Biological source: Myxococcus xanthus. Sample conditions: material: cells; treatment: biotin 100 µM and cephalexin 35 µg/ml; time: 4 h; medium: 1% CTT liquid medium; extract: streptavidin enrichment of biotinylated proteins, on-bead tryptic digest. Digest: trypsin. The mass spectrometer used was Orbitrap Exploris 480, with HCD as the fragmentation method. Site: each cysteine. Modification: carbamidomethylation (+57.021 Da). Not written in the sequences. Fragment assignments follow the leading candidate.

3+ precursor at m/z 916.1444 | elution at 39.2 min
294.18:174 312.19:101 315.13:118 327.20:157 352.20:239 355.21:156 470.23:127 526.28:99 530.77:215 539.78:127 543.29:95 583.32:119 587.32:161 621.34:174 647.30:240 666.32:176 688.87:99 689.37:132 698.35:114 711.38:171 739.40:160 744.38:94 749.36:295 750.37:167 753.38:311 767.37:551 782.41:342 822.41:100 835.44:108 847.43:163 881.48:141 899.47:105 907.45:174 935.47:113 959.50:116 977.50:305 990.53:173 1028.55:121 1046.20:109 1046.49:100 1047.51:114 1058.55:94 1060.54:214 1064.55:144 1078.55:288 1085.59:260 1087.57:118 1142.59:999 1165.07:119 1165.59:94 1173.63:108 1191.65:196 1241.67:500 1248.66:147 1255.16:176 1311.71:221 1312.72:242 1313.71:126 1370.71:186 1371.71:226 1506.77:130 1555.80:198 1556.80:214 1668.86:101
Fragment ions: y3 at 355.21, y4 at 470.23, y5 at 583.32, y6 at 711.38, y7 at 782.41, y8 at 881.48, y9 at 1028.55, y10 at 1085.59, y10²⁺ at 543.29, y11 at 1142.59, y12 at 1241.67, y12²⁺ at 621.34, y13 at 1370.71, y15 at 1555.80, y16 at 1668.86, y19²⁺ at 990.53, b3 at 352.20, b6 at 666.32, b7 at 767.37, b9 at 977.50, b10 at 1078.55, b10²⁺ at 539.78, b11 at 1191.65, b12 at 1248.66, b13²⁺ at 688.87, b14²⁺ at 753.38, b7-H2O at 749.36, b9-H2O at 959.50, b10-H2O at 1060.54, b10-H2O²⁺ at 530.77, b11-H2O at 1173.63, b11-H2O²⁺ at 587.32, b14-H2O²⁺ at 744.38, b16-H2O²⁺ at 822.41, int. QDA at 315.13, b13²⁺+i at 689.37, y13+i at 1371.71, y15+i at 1556.80
Match: THLQDATPLTLGQEVGGFVAQLDHAK
How sure: 99%
Mods: none
Chemical formula: C121H192N34O39
Precursor error: +1.0 ppm
Source protein: Fumarate hydratase class II (fumC, P95331)
Protein's organism: Myxococcus xanthus
Observed mass: 2745.411 Da
Residues the ladder does not order: T1-L3, Q4-A6, P8-L9, H24-K26